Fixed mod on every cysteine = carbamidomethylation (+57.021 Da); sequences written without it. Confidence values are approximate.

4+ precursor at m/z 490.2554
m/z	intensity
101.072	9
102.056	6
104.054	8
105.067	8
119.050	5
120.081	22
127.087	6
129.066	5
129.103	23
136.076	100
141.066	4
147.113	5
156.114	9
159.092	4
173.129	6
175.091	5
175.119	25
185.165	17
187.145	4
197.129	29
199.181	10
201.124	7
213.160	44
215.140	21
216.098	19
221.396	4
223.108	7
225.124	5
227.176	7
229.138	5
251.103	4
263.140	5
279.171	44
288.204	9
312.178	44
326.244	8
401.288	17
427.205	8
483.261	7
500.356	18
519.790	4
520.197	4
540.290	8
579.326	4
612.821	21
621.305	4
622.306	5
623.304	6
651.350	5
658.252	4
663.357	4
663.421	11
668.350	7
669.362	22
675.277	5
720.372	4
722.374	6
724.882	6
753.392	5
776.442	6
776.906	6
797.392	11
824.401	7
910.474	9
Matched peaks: 175.12: y1 +R, 312.18: y2 +H, 427.21: y3 +D, 540.29: y4 +L, 668.35: y5 +Q, 797.39: y6 +E, 910.47: y7 +L, 519.79: y8²⁺ +K, 612.82: y10²⁺ +GE, 669.36: y11²⁺ +L, 776.91: y13²⁺ +SQ, 724.88: y12-NH3²⁺, 225.12: b2-H2O, 102.06: a1, 215.14: a2, 101.07: Imm-Q, 136.08: Imm-Y
Possible sequences:
  ELYSQLGEKLEQLDHR: confident
Formula: C85H136N24O29
Calculated mass: 1956.9905 Da
Error: +1.0 ppm
Bonds covered: 11 of 15
Protein's organism: Homo sapiens
Measured neutral mass: 1956.992 Da
Residues whose order the peaks leave open: E1-Y3, S4-Q5, G7-E8

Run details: Species sampled: Homo sapiens. Recorded for this sample: material: bladder tissue; method: LC-MS/MS, Q Exactive HF. Proteolysis was carried out with trypsin. Fragmentation type: HCD.